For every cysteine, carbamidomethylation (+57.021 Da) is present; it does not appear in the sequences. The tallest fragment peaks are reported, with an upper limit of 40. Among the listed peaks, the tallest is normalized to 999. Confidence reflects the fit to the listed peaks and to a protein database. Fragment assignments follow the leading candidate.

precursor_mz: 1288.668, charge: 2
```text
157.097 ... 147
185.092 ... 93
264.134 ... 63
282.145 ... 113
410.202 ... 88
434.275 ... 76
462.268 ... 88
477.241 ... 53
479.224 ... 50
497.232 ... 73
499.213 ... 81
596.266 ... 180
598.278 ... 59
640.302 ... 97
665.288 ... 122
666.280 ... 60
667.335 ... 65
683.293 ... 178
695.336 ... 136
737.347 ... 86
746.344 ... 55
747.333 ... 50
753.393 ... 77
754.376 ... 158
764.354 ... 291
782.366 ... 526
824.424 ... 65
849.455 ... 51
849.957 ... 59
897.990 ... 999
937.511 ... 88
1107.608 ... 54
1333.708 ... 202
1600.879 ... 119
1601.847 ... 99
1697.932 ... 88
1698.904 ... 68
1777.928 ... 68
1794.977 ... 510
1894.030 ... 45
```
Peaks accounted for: a2 at 157.097, b2 at 185.092, b3-H2O at 264.134, b3 at 282.145, internal-PPSQ at 410.202, internal-PPGPL at 462.268, y4 at 477.241, b5-H2O at 479.224, b5 at 497.232, internal-PSQGE at 499.213, internal-PPSQGE at 596.266, internal-PSQGEV at 598.278, y5 at 640.302, b7-H2O at 665.288, b7-NH3 at 666.280, b7 at 683.293, y6 at 753.393, a8 at 754.376, b8-H2O at 764.354, b8 at 782.366, y7 at 824.424, y16^2 at 849.455, y16^2 isotope at 849.957, y17^2 at 897.990, y8 at 937.511, y10 at 1107.608, y12 at 1333.708, y15 at 1600.879, y16 at 1697.932, y17-NH3 at 1777.928, y17 at 1794.977, y18 at 1894.030
Ranked matches:
- SPPSQGEVPPGPLPEAVLALYNSTR | 0.99
Modified residues: none; Formula: C115H182N30O37; Calculated mass: 2575.3282 Da; Backbone bonds with an ion: 14 of 24; Protein: Transforming growth factor beta-1 proprotein (TGFB1, P01137); Residues: 61-85; Measured neutral mass: 2575.321 Da; Stretches of unproven order: S1-P2, S4-Q5, G6-E7, G11-L13, P14-E15, A16-V17, N22-R25

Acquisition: The sample was sourced from Homo sapiens. The sample: material: recombinant latency-associated peptide of TGF-beta1. Dissociation method: HCD.